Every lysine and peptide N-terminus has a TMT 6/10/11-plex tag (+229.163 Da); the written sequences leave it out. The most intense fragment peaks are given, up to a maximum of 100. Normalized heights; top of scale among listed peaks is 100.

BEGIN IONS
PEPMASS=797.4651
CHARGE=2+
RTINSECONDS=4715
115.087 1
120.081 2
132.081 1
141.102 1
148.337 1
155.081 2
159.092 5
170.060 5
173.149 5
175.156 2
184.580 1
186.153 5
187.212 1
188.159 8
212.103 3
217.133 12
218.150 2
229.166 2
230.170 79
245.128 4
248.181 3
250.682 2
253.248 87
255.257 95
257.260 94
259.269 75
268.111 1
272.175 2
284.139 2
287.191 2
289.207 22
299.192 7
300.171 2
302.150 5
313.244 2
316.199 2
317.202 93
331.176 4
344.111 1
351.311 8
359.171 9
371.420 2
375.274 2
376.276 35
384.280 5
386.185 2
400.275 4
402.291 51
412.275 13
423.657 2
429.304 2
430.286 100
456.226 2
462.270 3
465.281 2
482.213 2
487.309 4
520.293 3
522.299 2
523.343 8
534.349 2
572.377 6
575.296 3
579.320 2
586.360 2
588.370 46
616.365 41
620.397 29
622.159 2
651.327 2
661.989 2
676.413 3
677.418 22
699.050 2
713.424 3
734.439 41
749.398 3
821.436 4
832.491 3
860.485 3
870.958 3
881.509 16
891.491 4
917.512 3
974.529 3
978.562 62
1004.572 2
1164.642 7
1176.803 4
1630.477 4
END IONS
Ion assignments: y1 at 376.276; y2 at 523.343; y3 at 620.397; y4 at 677.418; y5 at 734.439; y6 at 881.509; y7 at 978.562; y8 at 1164.642; b1 at 317.202; b2 at 430.286; b3 at 616.365; b4 at 713.424; b5 at 860.485; b6 at 917.512; b7 at 974.529; b2-H2O at 412.275; a1 at 289.207; a2 at 402.291; a3 at 588.370; a5 at 832.491; int(GP) at 155.081; int(GGP) at 212.103; int(PF-CO) at 217.133; int(PF) at 245.128; int(LW-CO) at 272.175; int(WP) at 284.139; int(LW) at 300.171; int(PFG) at 302.150; int(PFGG) at 359.171; int(PFGGP) at 456.226; imm(F) at 120.081; imm(W) at 159.092; tag ion at 230.170
Top candidate: SLWPFGGPFK, probability 99%
Modified residues: only the fixed ones; Monoisotopic mass: 1592.9121 Da; Error: +2.2 ppm; Cleavages seen: 9 of 9; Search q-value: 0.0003; Taxon: Pisum sativum; Order not fixed by the main ion series: none

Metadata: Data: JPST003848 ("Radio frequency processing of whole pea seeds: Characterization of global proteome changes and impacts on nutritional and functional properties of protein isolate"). The sample was prepared from Lathyrus oleraceus subsp. oleraceus. The sample: material: seed protein isolate. Enzyme used for proteolysis: trypsin. For these measurements the instrument was Q Exactive.